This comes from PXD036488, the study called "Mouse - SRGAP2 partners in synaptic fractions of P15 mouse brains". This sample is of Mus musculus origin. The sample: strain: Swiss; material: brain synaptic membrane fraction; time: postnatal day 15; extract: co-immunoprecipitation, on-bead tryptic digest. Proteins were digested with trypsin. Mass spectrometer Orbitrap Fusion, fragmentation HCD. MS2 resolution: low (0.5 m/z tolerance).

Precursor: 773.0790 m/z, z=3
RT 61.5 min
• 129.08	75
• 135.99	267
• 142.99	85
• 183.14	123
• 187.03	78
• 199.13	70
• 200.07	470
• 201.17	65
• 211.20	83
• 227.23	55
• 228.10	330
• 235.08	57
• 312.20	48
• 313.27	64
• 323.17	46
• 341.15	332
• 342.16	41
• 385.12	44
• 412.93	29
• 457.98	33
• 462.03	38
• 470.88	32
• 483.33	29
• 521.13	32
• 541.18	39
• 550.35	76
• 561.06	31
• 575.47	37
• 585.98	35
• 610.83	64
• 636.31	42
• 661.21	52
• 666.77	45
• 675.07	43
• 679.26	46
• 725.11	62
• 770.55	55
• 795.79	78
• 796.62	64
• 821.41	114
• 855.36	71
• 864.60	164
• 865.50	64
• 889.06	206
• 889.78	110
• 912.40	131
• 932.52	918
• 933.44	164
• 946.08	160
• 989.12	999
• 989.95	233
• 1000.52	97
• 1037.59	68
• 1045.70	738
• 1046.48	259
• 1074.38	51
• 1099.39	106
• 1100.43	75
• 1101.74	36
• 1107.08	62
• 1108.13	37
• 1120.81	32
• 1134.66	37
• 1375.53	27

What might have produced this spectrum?
NLLLSGEQLEASRNIVQNYR
Confidence: high

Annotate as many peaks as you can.
  135.99 imm. Y
  200.07 a2
  211.20 b2-17
  228.10 b2
  313.27 a3
  323.17 b3-18
  341.15 b3
  575.47 y9(2+)
  610.83 y10(2+)
  679.26 y5
  855.36 b8
  889.06 y15(2+)
  932.52 y16(2+)
  989.12 y17(2+)
  1045.70 y18(2+)

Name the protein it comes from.
Sideroflexin-3 (Sfxn3, Q91V61), residues 35 to 54.

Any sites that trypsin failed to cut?
1, namely after R13.

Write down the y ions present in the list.
y5, y9, y10, y15, y16, y17 and y18.

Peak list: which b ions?
b2, b3 and b8.